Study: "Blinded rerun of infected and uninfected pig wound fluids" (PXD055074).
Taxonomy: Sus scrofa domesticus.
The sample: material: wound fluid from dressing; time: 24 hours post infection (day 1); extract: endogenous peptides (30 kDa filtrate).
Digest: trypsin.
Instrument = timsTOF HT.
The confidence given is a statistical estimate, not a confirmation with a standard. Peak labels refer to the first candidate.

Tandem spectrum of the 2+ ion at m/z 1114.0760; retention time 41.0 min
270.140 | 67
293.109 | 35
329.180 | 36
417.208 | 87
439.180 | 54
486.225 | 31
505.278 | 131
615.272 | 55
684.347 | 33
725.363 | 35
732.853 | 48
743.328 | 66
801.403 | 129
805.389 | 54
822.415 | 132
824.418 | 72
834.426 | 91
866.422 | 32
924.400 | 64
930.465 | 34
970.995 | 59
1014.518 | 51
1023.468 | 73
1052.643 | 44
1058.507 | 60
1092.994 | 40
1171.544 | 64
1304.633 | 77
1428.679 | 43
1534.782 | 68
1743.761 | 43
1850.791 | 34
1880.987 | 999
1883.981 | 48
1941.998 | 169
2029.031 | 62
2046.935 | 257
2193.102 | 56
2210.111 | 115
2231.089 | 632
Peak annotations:
270.14	y3
417.21	y4
725.36	y7
822.42	y8
1880.99	y18
1014.52	y19^2
805.39	y8-NH3
834.43	b8-NH3
930.47	b9-H2O
971.00	b18-NH3^2
505.28	internal PPPNV
Top candidate: QAFPPPNVPGPRFPPPNFPGP
Assignment confidence: unlikely